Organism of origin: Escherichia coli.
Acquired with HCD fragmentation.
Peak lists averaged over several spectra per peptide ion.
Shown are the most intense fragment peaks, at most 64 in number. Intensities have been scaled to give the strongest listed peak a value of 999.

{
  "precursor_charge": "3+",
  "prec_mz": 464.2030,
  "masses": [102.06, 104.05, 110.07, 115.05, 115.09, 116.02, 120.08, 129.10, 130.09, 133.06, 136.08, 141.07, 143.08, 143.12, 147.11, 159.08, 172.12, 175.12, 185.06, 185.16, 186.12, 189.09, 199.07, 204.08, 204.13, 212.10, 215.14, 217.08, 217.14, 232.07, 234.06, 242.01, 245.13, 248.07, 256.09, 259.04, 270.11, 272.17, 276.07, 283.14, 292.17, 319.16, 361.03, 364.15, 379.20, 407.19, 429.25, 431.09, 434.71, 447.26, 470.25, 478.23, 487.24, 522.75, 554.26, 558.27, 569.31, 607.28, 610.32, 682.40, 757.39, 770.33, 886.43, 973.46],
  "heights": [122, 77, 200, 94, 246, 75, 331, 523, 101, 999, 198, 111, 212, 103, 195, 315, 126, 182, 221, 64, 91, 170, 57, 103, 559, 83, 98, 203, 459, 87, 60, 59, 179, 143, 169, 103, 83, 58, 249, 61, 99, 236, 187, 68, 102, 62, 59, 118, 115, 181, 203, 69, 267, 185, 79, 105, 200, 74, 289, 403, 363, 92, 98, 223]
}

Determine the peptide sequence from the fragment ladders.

Converting the precursor at m/z 464.2030 (3+) to neutral mass gives 1389.587 Da.

Reading the y ions from the C-terminus, with water plus a proton (19.018) as the start:
y1 147.11: +128.09 = K
y2 204.13: +57.02 = G
y3 319.16: +115.03 = D
y4 447.26: +128.10 = K
y5 610.32: +163.06 = Y
y6 757.39: +147.07 = F
y7 886.43: +129.04 = E
y8 973.46: +87.03 = S
Taking the last y ion from MH+ leaves 417.13 = an unresolved gap

These steps get as far as [417.13 Da]SEFYKDGK, leaving the gaps open.

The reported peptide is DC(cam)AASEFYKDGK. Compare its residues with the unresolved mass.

DC(cam)AA weighs 417.132, for the gap of 417.13.
Whole peptide: calculated 1389.587 Da, measured 1389.587.

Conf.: near certain, 99%
Annotated peaks:
- 204.13: y2+
- 129.10: y1-H2O+
- 757.39: y6+
- 120.08: immonium F
- 610.32: y5+
- 487.24: y8++
- 276.07: b2+
- 319.16: y3+
- 973.46: y8+
- 136.08: immonium Y
- 147.11: y1+
- 522.75: y9++
- 447.26: y4+
- 248.07: a2+
- 102.06: immonium E
- 434.71: y7-H2O++
- 558.27: y10++
- 379.20: y6++
- 130.09: y1-NH3+
- 886.43: y7+
- 186.12: y2-H2O+
- 554.26: int(FYKD)
- 478.23: y8-H2O++
- 364.15: int(SEF)
- 407.19: int(YKD)
- 429.25: y4-H2O+